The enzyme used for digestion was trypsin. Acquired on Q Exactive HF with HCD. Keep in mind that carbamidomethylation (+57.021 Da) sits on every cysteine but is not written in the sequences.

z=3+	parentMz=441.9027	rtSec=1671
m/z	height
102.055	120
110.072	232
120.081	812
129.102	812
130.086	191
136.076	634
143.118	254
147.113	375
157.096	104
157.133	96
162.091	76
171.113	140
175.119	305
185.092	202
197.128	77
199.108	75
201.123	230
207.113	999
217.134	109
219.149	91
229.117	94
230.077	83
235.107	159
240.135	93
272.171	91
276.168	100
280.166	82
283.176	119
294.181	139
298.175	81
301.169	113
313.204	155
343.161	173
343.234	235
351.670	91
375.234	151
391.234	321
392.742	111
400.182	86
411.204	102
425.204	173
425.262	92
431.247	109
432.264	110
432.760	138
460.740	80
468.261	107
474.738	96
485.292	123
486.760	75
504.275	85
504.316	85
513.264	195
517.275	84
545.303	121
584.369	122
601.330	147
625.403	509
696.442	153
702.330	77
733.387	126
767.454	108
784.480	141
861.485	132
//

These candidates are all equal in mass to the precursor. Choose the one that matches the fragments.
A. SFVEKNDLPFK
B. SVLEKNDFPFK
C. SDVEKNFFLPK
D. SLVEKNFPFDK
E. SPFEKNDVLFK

SFVEKNDLPFK, listed as A.

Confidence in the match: very high, 99%
Marked peaks: 207.113 (a2), 120.081 (immonium F), 129.102 (y1-H2O), 147.113 (y1), 391.234 (y3), 130.086 (y1-NH3), 343.161 (int(NDL)), 235.107 (b2), 601.330 (y5-H2O), 294.181 (y2), 861.485 (y7), 733.387 (y6), 545.303 (y9^2+), 102.055 (immonium E), 301.169 (y5-H2O^2+), 431.247 (y7^2+), 276.168 (y2-H2O), 504.316 (y4), 486.760 (y8-H2O^2+)